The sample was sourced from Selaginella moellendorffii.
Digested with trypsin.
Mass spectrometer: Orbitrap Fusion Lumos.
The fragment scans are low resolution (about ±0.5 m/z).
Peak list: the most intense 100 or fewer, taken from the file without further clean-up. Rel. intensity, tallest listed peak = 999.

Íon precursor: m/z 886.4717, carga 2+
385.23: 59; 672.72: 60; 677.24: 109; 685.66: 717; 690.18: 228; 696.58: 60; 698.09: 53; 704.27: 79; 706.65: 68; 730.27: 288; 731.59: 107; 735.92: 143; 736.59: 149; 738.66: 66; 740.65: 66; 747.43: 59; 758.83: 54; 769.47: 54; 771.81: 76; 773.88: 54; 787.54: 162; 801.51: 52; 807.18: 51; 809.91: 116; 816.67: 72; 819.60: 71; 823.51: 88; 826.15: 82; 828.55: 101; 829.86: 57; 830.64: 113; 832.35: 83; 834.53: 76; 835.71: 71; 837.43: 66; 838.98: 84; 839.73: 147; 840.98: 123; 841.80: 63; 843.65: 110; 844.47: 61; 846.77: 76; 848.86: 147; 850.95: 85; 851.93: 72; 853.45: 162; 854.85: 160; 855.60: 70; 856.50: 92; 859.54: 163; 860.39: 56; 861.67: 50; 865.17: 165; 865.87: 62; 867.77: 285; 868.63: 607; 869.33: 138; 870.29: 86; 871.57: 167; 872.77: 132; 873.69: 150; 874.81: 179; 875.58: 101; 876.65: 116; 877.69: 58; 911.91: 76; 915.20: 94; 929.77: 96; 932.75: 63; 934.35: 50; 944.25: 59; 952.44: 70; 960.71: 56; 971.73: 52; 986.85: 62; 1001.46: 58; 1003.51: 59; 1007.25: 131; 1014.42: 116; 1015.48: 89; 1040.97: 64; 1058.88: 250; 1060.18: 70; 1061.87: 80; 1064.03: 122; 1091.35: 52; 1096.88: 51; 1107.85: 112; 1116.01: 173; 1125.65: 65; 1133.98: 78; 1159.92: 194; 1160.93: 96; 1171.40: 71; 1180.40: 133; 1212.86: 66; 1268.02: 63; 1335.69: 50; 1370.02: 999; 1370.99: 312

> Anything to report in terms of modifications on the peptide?
No, there is none to report.

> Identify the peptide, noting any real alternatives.
ETATPLTEQEALEIVK
Match probability: 99%

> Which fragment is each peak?
672.72 y6, 685.66 y12++, 696.58 b7-H2O, 843.65 b8, 844.47 b8 isotope, 929.77 y8, 971.73 b9, 1058.88 y9, 1159.92 y10, 1160.93 y10 isotope, 1370.02 y12, 1370.99 y12 isotope

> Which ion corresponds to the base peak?
m/z 1370.02: y12, the last 12 residues (PLTEQEALEIVK), charge 1+.

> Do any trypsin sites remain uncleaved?
Missed sites: 0.

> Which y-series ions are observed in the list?
y6, y8, y9, y10 and y12.